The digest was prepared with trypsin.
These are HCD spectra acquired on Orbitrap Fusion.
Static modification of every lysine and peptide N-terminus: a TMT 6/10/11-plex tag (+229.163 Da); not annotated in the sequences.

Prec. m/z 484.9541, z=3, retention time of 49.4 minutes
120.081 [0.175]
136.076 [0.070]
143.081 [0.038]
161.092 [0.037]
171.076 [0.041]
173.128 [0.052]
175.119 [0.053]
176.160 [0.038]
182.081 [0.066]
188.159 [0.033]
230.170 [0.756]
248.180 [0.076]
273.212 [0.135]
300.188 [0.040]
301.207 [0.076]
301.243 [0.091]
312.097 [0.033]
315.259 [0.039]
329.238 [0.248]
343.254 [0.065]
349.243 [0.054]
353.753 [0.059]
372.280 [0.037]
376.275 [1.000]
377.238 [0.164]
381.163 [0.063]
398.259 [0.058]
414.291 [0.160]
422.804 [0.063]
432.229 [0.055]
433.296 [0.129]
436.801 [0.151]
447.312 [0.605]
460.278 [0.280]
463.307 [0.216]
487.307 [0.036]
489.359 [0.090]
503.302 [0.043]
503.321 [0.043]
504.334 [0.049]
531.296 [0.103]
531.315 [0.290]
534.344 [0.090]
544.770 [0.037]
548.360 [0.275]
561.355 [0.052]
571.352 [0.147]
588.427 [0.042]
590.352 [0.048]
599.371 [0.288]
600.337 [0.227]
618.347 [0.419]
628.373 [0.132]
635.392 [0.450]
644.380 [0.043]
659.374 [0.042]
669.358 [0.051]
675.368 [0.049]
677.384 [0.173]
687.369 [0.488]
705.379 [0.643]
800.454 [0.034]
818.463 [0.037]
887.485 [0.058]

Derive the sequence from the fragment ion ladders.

The neutral mass calculated from the precursor m/z 484.9541 and charge 3+ is 1451.840 Da.

y ions: C-terminus first, starting mass water plus a proton (19.018):
y1 376.275: +357.257 = K(+229.16)
y2 447.312: +71.037 = A
y3 548.360: +101.048 = T
y4 635.392: +87.032 = S
Step from the final y ion to the whole peptide (MH+): 817.46 = a gap of unknown composition

b-ion series, N-terminus onward, starting at 1.007 (a proton):
b1 329.238: +328.231 = V with the terminal +229.16
b2 460.278: +131.040 = M
b3 531.315: +71.037 = A
b4 618.347: +87.032 = S
b5 705.379: +87.032 = S
b6 818.463: +113.084 = L/I

Peptide match VMASSISTAK; calc. mass 1451.842 Da. Note that the steps do not separate L from I.

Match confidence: 99%
Annotation:
mz,ion
376.275,y1
230.170,whole tag
705.379,b5
447.312,y2
687.369,b5-H2O
635.392,y4
618.347,b4
531.315,b3
460.278,b2
548.360,y3
329.238,b1
600.337,b4-H2O
677.384,a5
301.243,a1
887.485,b7-H2O
590.352,a4
503.321,a3
818.463,b6
800.454,b6-H2O